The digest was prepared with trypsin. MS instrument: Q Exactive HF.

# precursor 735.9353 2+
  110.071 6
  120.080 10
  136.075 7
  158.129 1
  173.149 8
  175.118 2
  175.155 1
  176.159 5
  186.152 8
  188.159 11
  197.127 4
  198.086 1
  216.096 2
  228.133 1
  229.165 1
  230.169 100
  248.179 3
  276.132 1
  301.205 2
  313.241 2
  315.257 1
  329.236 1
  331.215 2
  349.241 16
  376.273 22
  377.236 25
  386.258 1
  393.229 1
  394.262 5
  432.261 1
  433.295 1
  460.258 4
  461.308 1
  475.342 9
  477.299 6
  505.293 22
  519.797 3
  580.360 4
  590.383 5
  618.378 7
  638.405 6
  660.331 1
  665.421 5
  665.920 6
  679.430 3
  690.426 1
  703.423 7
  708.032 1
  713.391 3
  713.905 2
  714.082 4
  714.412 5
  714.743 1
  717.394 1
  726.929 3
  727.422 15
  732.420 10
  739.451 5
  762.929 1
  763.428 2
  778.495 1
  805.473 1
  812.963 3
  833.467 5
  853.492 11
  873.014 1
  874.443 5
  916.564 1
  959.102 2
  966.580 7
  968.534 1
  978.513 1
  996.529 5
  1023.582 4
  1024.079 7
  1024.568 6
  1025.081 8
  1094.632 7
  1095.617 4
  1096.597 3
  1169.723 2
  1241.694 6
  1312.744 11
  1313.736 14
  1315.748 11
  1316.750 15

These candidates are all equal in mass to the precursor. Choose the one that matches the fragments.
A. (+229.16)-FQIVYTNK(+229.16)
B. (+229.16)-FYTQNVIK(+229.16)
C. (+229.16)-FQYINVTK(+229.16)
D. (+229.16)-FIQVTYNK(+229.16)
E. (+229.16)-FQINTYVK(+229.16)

(+229.16)-FQINTYVK(+229.16) (E).

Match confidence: confident, 99%
Peak assignments: 230.169 [intact tag], 377.236 [b1], 376.273 [y1], 505.293 [b2], 349.241 [a1], 727.422 [p-NH3^2], 853.492 [y5], 120.080 [immonium F], 732.420 [b4], 475.342 [y2], 136.075 [immonium Y], 618.378 [b3], 966.580 [y6], 1094.632 [y7], 638.405 [y3], 477.299 [a2], 996.529 [b6], 833.467 [b5], 590.383 [a3], 739.451 [y4], 714.412 [b4-H2O], 726.929 [p-H2O^2], 978.513 [b6-H2O], 968.534 [a6], 805.473 [a5]